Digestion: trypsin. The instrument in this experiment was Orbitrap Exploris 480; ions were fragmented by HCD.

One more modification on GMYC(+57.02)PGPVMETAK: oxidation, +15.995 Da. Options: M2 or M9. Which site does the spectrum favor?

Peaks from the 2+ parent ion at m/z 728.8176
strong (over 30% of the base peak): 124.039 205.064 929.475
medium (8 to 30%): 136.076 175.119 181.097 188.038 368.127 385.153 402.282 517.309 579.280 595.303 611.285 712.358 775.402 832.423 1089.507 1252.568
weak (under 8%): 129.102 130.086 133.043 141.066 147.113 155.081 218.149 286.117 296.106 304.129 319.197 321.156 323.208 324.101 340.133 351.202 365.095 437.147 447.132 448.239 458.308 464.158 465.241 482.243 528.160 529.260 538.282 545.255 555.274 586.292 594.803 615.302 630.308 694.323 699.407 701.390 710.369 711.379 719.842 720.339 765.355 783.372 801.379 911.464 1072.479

GM(+15.99)YC(+57.02)PGPVMETAK, modified at M2. A modification at M2 accounts for b2 at 205.064, b3 at 368.127 and y9 at 929.475, whereas one at M9 does not.

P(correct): 0.99
Peak annotations: 929.475 [y9], 205.064 [b2], 368.127 [b3], 136.076 [immonium Y], 1089.507 [y10], 832.423 [y8], 775.402 [y7], 579.280 [y5], 1252.568 [y11], 611.285 [PGPVME internal], 324.101 [YC(+57.02) internal], 465.241 [y9²⁺], 351.202 [PGPV internal], 911.464 [y9-H2O], 448.239 [y4], 296.106 [YC(+57.02)-CO internal], 319.197 [y3], 147.113 [y1], 304.129 [b3-CH4SO], 482.243 [PGPVM internal], 141.066 [b2-CH4SO], 129.102 [y1-H2O], 545.255 [y10²⁺], 133.043 [immonium C(cam)], 340.133 [a3], 1072.479 [y10-NH3], 155.081 [PG internal], 464.158 [b4-CH4SO], 528.160 [b4], 130.086 [y1-NH3], 218.149 [y2]